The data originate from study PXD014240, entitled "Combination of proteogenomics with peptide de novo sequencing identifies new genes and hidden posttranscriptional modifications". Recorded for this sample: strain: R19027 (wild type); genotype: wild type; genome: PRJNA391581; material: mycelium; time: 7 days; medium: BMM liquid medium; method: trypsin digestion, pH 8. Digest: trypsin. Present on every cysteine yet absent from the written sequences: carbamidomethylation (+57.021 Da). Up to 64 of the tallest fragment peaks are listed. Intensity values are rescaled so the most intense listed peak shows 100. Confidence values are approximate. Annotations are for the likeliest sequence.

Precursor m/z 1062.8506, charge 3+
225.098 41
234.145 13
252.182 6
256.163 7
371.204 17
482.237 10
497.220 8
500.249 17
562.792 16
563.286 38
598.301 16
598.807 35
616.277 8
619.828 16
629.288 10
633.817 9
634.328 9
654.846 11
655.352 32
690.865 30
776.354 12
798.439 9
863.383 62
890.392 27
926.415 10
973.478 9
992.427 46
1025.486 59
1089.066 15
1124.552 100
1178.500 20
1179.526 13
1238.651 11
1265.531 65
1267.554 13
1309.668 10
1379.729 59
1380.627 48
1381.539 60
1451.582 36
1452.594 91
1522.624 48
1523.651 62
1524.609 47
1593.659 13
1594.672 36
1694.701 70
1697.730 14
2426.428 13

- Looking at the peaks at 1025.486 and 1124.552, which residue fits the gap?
  That is a gap of 99.066, so it matches valine (V) (residue mass 99.068).

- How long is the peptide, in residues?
  The peptide is 31 residues long.

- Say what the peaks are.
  [(234.145, "y2 +SK"), (371.204, "y3 +H"), (500.249, "y4 +E"), (629.288, "y5 +E"), (776.354, "y6 +F"), (863.383, "y7 +S"), (992.427, "y8 +E"), (1178.500, "y9 +W"), (1265.531, "y10 +S"), (1451.582, "y12 +AD"), (1522.624, "y13 +A"), (1593.659, "y14 +A"), (1694.701, "y15 +T"), (926.415, "b10"), (1025.486, "b11 +V"), (1124.552, "b12 +V"), (562.792, "b12²⁺"), (654.846, "b14²⁺ +LA"), (1379.729, "b15 +A"), (482.237, "y4-H2O"), (1089.066, "b23-H2O²⁺"), (225.098, "HS internal"), (256.163, "GVV internal")]

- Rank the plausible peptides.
  ISGTTGHSQGVVLAAITAAADSWESFEEHSK (99%)

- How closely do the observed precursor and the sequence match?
  Compared with the calculated m/z (1062.8495), the error amounts to +1.1 ppm.

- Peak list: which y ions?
  y2, y3, y4, y5, y6, y7, y8, y9, y10, y12, y13, y14 and y15.